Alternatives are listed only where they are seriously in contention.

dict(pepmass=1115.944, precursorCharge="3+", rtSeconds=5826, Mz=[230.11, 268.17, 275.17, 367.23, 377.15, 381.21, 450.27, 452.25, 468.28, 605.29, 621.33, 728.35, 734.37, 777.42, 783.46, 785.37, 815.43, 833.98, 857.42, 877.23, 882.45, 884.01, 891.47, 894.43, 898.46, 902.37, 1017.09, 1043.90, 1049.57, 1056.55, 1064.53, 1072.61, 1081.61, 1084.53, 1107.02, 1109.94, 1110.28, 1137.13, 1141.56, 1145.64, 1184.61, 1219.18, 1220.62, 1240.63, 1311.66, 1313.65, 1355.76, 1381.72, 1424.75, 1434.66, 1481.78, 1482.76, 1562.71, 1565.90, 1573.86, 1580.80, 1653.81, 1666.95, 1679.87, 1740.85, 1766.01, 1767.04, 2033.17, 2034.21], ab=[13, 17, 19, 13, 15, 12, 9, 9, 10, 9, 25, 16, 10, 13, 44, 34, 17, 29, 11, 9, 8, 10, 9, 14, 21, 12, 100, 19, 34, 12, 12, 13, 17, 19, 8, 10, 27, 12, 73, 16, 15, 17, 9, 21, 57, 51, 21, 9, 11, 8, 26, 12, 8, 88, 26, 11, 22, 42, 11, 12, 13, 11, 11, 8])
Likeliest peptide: AKPSKVNSD(-h2o)FQEPGLVTPLGTLLRPLNSEAGK
ID confidence: 0.15
Not ruled out: AKPS(-h2o)KVNSDFQEPGLVTPLGTLLRPLNSEAGK, probability 0.10; AKPSKVNS(-h2o)DFQEPGLVTPLGTLLRPLNSEAGK, probability 0.10
The peaks do not settle the modification site.
Neutral mass: 3344.810 Da
Identified fragments under the best match: y20^2+ (1017.09), y15 (1565.90), b12 (1313.65), y15^2+ (783.46), y16 (1666.95), y30^3+ (1049.57), y16^2+ (833.98), prec-NH3^3+ (1110.28), y30^2+ (1573.86), y13 (1355.76), y3 (275.17), PGL internal (268.17), y23^2+ (1219.18), y21^2+ (1081.61), y8 (815.43), y22^2+ (1145.64), b11 (1184.61), PGLV internal (367.23), y17 (1766.01), y21-H2O^2+ (1072.61), b10 (1056.55), y22-NH3^2+ (1137.13), b15 (1580.80), y20 (2033.17), b16 (1679.87), PGLVT internal (468.28), prec-H2O^3+ (1109.94), b14^2+ (734.37), y6 (605.29), b9-H2O (891.47), b17-NH3^2+ (882.45)

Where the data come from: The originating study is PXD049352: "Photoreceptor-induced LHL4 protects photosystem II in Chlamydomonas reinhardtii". The sample was taken from Chlamydomonas reinhardtii. Proteins were cut into peptides with trypsin. The instrument in this experiment was Orbitrap Exploris 480.